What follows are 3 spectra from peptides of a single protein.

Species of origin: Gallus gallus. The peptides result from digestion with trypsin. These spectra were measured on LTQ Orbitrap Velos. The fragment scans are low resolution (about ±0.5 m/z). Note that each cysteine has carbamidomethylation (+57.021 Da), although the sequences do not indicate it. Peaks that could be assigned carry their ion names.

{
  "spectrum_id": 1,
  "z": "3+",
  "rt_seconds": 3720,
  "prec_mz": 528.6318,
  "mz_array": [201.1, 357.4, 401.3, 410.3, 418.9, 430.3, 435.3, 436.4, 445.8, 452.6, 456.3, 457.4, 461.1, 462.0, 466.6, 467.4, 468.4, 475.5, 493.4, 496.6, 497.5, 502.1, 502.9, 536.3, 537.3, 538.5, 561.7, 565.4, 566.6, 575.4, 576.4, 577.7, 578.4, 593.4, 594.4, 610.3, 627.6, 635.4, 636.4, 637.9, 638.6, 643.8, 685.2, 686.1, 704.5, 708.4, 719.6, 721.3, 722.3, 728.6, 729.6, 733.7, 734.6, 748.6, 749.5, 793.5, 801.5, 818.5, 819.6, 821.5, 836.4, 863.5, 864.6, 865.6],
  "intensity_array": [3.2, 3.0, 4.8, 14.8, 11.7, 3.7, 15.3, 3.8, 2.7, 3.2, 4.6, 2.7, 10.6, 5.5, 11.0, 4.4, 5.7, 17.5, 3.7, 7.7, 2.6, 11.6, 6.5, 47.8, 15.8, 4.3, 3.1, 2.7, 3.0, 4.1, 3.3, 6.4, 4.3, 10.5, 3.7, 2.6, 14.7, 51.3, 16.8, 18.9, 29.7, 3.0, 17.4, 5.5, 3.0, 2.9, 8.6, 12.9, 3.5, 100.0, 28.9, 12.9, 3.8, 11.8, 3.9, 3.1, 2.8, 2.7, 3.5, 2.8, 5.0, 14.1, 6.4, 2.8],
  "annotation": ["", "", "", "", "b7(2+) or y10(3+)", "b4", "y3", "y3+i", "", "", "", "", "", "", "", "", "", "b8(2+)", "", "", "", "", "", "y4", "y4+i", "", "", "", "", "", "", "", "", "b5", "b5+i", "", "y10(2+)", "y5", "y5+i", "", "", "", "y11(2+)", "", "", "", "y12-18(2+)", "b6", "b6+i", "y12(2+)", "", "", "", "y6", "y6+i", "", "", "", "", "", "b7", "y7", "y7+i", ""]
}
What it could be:
- KSDVYKDIVTFLR, firm, 99%

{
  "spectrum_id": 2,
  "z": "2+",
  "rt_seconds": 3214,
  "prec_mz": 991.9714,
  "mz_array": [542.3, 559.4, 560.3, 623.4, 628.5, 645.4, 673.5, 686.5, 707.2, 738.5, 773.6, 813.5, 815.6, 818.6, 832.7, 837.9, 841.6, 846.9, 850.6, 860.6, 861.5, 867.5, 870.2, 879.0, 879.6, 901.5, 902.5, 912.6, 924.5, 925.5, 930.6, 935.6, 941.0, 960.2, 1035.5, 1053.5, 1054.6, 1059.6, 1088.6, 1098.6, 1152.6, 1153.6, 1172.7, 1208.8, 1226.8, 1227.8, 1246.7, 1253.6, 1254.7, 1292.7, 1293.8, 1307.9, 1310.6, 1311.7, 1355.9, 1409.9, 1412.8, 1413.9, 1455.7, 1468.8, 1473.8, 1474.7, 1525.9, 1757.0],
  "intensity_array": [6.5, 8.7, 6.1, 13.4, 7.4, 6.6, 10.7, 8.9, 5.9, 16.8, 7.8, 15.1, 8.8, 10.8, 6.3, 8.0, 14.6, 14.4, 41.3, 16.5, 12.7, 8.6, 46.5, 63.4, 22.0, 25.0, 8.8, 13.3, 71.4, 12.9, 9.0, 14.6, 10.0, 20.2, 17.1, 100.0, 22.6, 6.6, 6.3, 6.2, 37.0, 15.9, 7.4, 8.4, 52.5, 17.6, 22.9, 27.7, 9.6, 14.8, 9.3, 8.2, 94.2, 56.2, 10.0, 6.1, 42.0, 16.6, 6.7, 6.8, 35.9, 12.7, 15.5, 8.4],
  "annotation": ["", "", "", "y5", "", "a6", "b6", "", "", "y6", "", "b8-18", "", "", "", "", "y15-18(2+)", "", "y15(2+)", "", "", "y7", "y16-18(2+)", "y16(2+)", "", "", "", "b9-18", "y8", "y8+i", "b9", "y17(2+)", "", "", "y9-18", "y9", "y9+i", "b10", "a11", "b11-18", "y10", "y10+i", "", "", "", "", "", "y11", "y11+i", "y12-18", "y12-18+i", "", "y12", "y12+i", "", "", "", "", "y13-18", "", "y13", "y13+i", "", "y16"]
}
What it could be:
- ILGPEYGTVEGEDTSM[Oxidation]LR, firm, 99%

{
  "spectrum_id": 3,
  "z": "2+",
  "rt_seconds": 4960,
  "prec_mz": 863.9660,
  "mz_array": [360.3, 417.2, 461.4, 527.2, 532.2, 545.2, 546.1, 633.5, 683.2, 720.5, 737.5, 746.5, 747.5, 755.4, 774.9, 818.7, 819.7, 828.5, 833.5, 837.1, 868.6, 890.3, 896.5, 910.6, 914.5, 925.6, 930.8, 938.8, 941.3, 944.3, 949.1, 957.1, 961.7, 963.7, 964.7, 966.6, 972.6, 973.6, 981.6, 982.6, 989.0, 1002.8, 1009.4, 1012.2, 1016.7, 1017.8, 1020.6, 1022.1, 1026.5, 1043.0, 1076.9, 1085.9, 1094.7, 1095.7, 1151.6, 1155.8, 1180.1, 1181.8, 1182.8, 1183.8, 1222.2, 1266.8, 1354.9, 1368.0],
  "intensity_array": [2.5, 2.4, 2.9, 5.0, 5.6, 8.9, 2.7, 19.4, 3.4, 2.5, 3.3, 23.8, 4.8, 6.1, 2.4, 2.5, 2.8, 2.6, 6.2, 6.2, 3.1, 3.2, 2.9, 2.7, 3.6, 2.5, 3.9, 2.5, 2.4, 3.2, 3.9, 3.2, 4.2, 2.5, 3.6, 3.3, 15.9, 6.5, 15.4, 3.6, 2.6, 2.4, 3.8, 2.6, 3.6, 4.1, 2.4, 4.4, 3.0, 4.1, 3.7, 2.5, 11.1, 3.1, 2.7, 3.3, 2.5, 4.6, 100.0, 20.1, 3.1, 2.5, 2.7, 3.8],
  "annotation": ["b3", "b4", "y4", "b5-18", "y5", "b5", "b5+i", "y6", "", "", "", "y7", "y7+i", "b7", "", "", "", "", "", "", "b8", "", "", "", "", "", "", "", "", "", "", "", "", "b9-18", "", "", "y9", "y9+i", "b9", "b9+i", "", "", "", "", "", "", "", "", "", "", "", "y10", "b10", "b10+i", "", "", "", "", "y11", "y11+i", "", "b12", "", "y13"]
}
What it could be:
- DEDGQPLLLLTASNLK, firm, 99%

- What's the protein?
  Outer dynein arm docking complex subunit 2 (ARMC4, A0A8V0XG65).

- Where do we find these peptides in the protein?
  DEDGQPLLLLTASNLK (128-143), ILGPEYGTVEGEDTSMLR (179-196), KSDVYKDIVTFLR (331-343).

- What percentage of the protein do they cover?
  The protein has 1096 residues and they cover 47 of them (4%).